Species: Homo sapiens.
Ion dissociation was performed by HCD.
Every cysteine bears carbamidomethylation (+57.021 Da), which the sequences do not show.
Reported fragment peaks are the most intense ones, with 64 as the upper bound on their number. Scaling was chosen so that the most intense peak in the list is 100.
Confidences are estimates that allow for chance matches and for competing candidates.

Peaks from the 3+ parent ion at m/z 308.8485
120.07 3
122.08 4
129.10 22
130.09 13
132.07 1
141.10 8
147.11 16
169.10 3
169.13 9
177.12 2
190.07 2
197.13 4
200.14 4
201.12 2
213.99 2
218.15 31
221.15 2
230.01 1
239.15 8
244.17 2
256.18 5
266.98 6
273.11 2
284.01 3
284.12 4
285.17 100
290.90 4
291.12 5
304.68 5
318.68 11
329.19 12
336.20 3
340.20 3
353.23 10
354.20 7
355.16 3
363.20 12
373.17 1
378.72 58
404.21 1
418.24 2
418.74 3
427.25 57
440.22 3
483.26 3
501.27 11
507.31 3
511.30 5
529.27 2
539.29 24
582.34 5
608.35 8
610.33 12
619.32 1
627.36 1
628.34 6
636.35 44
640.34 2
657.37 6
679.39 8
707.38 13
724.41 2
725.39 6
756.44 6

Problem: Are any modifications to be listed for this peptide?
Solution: No, nothing to report.

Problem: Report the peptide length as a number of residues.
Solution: 9 residues.

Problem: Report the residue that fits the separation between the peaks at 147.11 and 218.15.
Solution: The gap comes to 71.04. The residue that fits is alanine (A), residue mass 71.04.

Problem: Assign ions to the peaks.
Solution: y1 +K = 147.11, y2 +A = 218.15, y4 +GE = 404.21, y5 +P = 501.27, y6 +R = 657.37, y6++ = 329.19, y7 +V = 756.44, y7++ = 378.72, y8++ +P = 427.25, y8+++ = 285.17, b2 +AP = 169.10, b7 = 707.38, b7++ = 354.20, y1-H2O = 129.10, y1-NH3 = 130.09, y2-H2O = 200.14, y2-NH3 = 201.12, y5-H2O = 483.26, y6-NH3 = 640.34, y8-H2O++ = 418.24, y8-NH3++ = 418.74, a2 = 141.10, a7 = 679.39, int PV-CO = 169.13, int PV = 197.13, int VR = 256.18, int PGE = 284.12, int PVR = 353.23, int PGEA = 355.16, int RPGE = 440.22, int PVRPG = 507.31, int PVRPGE = 636.35

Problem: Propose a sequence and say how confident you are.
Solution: APVRPGEAK (almost certain, 99%)